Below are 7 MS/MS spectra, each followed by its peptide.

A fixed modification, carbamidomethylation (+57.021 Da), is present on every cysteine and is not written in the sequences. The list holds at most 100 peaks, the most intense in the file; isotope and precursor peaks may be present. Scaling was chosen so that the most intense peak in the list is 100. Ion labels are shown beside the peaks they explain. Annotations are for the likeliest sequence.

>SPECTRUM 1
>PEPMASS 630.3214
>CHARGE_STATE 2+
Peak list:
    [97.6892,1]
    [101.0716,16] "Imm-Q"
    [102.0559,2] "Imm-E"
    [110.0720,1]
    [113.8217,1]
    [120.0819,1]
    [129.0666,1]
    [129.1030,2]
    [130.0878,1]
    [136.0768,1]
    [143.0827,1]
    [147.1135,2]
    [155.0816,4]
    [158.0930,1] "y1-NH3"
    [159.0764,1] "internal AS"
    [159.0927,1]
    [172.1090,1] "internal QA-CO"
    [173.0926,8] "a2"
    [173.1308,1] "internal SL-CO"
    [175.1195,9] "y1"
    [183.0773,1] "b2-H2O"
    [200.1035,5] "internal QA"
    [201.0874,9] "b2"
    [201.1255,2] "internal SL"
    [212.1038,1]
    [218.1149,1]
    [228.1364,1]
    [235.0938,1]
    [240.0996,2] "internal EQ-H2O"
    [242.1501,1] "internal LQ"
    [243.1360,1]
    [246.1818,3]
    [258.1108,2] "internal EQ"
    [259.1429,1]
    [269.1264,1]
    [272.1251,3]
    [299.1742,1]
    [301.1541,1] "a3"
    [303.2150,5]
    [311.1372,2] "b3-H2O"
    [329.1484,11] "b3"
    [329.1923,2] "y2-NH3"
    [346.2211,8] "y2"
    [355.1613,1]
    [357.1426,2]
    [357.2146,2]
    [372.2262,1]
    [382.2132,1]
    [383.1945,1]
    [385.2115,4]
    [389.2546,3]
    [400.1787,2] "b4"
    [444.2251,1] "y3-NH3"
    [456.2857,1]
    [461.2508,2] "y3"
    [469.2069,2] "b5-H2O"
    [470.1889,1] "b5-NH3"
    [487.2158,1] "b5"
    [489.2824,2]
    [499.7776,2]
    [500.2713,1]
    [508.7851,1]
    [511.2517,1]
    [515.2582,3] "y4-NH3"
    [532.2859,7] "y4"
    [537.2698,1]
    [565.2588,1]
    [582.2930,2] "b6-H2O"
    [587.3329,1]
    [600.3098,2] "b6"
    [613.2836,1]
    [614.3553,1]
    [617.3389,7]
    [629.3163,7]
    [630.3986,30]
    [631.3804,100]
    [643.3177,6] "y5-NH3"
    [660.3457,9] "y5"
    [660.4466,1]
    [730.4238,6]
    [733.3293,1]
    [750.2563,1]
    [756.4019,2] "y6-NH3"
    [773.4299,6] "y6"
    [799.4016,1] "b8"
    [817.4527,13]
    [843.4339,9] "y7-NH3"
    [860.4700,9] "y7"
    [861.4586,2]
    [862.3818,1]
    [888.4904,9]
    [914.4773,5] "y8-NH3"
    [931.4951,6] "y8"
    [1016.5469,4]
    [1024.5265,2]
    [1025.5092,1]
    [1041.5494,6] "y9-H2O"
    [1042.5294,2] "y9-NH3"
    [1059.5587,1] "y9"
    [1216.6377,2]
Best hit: AEQASLQADK[+43.0058]R
ID confidence: fairly high
Other candidates: none found

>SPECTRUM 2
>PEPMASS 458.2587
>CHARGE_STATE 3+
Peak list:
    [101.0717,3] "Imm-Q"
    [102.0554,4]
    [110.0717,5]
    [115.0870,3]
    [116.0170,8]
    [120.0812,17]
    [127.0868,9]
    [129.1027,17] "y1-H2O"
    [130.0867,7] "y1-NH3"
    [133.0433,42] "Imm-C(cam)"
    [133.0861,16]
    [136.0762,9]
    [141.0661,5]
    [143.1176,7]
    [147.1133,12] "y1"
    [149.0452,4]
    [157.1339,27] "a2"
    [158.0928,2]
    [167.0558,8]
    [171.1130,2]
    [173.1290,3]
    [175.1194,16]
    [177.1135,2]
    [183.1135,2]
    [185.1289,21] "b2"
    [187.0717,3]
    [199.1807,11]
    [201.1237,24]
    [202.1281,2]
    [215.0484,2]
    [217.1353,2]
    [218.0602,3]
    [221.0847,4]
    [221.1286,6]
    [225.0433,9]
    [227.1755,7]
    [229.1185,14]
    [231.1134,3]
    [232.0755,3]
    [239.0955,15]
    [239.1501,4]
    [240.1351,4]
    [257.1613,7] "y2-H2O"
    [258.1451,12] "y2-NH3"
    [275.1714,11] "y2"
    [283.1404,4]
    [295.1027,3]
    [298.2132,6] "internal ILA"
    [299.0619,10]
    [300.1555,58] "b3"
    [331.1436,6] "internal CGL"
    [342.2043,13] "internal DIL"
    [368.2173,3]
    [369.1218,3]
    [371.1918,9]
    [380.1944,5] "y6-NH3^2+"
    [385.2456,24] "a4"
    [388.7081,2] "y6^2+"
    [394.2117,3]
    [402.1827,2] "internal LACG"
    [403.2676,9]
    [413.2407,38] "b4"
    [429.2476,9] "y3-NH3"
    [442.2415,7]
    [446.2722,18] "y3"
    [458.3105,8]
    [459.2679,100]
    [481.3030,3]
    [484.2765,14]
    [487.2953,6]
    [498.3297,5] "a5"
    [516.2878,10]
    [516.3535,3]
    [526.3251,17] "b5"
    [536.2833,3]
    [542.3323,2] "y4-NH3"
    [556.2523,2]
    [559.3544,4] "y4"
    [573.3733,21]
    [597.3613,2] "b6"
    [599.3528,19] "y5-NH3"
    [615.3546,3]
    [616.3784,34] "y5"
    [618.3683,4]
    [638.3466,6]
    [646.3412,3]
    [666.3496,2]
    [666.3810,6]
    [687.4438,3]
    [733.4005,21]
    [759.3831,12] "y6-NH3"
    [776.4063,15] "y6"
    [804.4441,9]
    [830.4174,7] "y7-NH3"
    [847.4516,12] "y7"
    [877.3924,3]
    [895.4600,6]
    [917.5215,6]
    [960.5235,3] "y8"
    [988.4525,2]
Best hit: LADILACGLK[+43.0058]QK
ID confidence: fairly high
Other candidates: none found

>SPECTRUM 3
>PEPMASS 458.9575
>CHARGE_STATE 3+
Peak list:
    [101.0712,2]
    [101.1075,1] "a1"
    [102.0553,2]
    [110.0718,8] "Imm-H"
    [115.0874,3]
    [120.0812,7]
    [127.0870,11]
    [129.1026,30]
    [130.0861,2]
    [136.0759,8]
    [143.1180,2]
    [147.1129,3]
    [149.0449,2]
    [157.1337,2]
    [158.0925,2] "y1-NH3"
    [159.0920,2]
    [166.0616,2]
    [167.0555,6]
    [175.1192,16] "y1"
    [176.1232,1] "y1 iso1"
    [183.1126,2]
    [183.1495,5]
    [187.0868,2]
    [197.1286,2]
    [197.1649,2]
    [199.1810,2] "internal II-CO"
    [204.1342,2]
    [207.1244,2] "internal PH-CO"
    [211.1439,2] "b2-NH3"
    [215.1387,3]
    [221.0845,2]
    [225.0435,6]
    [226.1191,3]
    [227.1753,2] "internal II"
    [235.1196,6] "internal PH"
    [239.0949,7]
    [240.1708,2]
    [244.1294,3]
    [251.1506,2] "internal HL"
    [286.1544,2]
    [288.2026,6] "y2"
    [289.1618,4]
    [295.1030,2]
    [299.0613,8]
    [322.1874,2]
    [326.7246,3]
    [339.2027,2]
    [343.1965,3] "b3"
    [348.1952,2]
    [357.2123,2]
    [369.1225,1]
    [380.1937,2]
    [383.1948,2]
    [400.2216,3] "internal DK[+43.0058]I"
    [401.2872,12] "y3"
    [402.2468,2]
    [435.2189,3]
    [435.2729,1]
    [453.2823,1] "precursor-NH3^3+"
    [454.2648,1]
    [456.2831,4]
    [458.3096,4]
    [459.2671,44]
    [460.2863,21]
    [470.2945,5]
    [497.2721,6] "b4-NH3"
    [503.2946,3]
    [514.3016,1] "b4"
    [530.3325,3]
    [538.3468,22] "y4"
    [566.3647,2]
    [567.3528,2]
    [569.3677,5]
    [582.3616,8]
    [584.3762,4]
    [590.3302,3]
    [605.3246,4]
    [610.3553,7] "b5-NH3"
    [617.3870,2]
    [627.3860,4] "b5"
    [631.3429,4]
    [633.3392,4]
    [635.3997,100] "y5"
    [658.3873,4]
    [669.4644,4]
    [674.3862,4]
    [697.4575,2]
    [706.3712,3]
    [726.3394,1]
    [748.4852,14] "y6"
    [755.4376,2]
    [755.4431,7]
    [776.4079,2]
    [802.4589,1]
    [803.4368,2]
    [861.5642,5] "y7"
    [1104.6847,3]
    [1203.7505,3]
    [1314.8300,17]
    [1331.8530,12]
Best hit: KVDK[+43.0058]IIPHLLR
ID confidence: fairly high
Other candidates: none found

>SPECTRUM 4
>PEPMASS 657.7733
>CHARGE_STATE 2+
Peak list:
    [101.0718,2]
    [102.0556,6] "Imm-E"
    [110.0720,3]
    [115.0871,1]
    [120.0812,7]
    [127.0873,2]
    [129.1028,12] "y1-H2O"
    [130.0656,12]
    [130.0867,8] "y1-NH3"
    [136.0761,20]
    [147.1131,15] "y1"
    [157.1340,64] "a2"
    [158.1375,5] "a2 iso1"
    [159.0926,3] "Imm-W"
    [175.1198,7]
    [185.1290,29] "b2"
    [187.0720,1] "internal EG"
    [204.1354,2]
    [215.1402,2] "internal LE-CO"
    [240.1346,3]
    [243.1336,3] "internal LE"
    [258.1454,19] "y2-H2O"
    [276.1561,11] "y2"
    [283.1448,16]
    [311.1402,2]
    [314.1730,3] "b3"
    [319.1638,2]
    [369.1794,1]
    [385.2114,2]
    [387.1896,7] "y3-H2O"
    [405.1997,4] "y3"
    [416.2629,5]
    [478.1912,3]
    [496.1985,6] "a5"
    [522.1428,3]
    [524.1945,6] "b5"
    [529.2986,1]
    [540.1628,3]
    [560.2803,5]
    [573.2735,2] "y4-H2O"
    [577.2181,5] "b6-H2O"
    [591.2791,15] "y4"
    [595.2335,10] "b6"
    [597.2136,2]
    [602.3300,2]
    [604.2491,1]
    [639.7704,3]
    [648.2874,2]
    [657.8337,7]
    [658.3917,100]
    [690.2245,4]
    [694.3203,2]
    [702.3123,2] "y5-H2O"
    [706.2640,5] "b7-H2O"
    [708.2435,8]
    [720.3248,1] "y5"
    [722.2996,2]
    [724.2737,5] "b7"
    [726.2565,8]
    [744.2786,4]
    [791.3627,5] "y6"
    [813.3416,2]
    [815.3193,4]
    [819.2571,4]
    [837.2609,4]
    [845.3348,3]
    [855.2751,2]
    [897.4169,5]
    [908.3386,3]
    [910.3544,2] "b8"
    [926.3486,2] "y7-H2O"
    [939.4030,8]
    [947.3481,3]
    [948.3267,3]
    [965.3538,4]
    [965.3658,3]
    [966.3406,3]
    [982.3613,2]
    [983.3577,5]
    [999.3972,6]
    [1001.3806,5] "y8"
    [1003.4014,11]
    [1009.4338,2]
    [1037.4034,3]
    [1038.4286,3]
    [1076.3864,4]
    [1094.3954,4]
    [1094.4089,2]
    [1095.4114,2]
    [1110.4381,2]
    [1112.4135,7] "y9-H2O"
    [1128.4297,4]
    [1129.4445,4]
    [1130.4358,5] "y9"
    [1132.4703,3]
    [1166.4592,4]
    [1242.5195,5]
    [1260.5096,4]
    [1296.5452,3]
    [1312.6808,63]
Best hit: ALEGEAEWEEK + an aluminium ion in place of three protons (+23.958 Da) (site open)
ID confidence: fairly high
Other candidates: none found

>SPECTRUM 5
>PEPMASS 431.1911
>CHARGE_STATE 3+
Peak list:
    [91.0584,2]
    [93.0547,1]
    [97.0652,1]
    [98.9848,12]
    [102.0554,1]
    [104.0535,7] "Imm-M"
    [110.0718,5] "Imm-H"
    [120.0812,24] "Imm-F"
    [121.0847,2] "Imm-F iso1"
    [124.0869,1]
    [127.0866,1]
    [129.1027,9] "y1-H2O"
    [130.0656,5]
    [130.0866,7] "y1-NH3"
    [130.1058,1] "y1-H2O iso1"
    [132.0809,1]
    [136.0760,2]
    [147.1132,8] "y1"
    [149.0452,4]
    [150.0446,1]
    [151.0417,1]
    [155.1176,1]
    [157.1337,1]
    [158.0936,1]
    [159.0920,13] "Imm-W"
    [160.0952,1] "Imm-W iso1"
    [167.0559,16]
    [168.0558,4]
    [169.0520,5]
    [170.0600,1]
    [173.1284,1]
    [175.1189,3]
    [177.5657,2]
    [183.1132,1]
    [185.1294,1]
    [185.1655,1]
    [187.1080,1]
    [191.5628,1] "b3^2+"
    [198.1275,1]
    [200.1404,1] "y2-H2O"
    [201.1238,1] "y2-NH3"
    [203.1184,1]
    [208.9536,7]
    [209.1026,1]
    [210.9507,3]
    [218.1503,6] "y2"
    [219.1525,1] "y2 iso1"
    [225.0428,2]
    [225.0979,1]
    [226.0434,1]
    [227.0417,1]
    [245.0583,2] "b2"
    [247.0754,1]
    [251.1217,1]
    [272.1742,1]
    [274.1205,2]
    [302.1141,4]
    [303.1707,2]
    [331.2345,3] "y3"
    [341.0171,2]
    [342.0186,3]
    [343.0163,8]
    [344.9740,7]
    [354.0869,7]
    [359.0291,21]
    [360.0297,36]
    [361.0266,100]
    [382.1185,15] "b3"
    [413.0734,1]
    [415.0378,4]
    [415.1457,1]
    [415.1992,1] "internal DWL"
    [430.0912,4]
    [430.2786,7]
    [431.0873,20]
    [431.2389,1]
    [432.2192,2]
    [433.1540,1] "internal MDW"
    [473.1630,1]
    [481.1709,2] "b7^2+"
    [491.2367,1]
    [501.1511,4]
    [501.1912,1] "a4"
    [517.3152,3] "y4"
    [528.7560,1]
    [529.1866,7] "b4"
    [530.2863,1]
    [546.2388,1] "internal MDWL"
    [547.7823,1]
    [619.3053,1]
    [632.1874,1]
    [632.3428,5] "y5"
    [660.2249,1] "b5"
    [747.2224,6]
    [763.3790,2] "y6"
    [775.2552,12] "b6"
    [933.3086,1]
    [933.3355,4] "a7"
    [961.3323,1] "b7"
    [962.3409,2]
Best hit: M[+15.9949]D[-18.0106]HFMDWLAK
ID confidence: fairly high
Other candidates: none found

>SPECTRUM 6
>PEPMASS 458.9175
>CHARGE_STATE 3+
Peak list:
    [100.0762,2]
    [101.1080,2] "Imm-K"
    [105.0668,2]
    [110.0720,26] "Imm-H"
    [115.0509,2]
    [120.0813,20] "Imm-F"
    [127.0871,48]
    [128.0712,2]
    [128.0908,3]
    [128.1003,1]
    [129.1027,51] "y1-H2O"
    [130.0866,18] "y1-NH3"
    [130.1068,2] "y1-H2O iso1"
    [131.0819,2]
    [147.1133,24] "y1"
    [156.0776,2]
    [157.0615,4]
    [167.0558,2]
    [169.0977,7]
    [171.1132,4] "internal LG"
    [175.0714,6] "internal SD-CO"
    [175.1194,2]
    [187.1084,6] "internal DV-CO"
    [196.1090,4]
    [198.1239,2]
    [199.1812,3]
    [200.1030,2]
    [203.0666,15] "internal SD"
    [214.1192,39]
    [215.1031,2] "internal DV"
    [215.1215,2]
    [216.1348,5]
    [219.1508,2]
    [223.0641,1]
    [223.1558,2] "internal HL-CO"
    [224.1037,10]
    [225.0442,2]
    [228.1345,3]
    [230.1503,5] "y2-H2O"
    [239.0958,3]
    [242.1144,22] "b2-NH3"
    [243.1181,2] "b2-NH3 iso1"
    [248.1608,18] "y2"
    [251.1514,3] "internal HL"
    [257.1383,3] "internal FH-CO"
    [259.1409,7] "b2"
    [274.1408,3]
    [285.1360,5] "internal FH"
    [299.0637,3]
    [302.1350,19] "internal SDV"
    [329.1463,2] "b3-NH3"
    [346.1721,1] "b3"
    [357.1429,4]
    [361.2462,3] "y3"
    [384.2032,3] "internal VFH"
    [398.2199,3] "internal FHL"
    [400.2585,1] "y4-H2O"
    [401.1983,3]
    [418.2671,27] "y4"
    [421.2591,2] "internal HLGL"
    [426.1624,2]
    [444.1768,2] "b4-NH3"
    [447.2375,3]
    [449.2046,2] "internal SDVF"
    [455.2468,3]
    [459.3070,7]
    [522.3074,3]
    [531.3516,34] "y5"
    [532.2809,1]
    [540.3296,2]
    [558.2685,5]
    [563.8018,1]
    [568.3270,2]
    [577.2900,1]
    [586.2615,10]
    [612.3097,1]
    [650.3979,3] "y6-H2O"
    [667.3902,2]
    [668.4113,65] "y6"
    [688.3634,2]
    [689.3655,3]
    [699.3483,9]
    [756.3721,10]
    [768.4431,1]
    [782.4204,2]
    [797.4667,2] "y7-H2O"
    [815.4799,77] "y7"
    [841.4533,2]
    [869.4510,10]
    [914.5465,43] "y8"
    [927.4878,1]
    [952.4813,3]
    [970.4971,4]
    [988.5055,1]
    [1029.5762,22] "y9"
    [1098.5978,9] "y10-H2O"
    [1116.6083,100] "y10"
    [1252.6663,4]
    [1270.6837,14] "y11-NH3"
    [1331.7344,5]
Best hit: SK[+43.0058]SDVFHLGLTK
ID confidence: fairly high
Other candidates: none found

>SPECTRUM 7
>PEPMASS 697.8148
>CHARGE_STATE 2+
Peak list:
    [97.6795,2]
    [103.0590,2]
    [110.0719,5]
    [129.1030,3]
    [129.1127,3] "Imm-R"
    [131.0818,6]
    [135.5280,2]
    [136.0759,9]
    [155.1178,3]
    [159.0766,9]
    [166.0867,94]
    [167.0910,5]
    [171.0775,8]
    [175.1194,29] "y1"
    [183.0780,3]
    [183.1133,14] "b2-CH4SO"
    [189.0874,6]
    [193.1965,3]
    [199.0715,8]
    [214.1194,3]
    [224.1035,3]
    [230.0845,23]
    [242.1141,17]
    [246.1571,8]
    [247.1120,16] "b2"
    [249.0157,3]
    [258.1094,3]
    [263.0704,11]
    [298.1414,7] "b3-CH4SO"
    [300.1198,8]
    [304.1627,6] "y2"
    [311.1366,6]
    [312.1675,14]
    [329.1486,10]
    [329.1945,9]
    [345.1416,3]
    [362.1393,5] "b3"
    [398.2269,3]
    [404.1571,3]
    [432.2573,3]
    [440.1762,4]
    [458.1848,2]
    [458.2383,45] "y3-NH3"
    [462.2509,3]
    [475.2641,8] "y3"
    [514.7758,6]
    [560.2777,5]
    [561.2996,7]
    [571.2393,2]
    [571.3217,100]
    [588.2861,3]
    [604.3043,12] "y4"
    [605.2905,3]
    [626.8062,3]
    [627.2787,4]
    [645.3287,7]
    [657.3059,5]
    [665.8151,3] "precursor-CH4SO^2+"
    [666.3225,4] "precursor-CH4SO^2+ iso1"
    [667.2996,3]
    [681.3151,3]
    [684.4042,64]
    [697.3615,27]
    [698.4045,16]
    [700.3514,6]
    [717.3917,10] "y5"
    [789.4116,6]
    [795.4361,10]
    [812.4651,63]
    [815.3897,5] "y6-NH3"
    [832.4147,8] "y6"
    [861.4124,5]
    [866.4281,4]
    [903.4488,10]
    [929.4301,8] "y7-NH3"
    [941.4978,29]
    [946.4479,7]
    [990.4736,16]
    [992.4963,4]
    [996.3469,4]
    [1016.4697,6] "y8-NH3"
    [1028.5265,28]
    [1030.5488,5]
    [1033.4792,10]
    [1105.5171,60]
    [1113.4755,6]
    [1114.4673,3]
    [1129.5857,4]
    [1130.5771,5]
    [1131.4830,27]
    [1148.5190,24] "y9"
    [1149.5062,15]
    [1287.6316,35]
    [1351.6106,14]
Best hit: VM[+15.9949]DSNDLEK[+43.0058]ER
ID confidence: fairly high
Other candidates: none found

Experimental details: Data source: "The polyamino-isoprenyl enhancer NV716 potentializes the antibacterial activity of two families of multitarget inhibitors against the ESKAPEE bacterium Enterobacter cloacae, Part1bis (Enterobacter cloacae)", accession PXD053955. Species sampled: Enterobacter cloacae. The sample was digested using trypsin. The peptides were measured on Q Exactive Plus. Peaks come from MaxQuant's processed lists, in which most multiply charged fragments are given as 1+.